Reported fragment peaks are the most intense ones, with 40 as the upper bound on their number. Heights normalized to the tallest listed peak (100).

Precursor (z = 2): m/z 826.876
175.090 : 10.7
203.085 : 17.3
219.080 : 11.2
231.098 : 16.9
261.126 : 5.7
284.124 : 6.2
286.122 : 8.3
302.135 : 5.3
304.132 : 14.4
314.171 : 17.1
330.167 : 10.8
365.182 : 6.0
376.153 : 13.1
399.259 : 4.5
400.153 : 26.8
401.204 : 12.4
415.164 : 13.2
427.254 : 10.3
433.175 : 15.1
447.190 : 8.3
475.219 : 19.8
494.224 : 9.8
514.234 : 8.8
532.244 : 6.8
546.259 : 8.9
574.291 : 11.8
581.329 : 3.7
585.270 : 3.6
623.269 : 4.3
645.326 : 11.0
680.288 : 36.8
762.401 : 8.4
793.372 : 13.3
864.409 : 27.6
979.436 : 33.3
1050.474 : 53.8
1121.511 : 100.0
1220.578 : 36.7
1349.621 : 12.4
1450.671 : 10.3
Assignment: MATEVAADALGEEW[Dioxidation]K, strong, 90%
PTMs: dioxidation on W14; Elemental formula: C70H109N17O27S; Theoretical neutral mass: 1651.7400 Da; Intensity explained: 75%; Backbone bonds with an ion: 12 of 14; Organism: Mus musculus
Marked peaks:
m/z 175.090: a2
m/z 203.085: b2
m/z 231.098: internal TE
m/z 284.124: internal ATE-H2O
m/z 286.122: b3-H2O
m/z 302.135: internal ATE
m/z 304.132: b3
m/z 330.167: internal TEV
m/z 365.182: y2
m/z 401.204: internal ATEV
m/z 415.164: b4-H2O
m/z 433.175: b4
m/z 494.224: y3
m/z 514.234: b5-H2O
m/z 532.244: b5
m/z 585.270: b6-H2O
m/z 623.269: y4
m/z 680.288: y5
m/z 793.372: y6
m/z 864.409: y7
m/z 979.436: y8
m/z 1050.474: y9
m/z 1121.511: y10
m/z 1220.578: y11
m/z 1349.621: y12
m/z 1450.671: y13

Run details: The specimen is from Mus musculus. Sample details: material: RNA pull-down eluate from differentiated neuronal cell lysate; extract: desthiobiotinylated RNA affinity purification. The proteins underwent trypsin digestion. The mass spectrometer was Q Exactive HF. Fragment peaks have been charge-reduced to 1+ wherever their charge could be determined.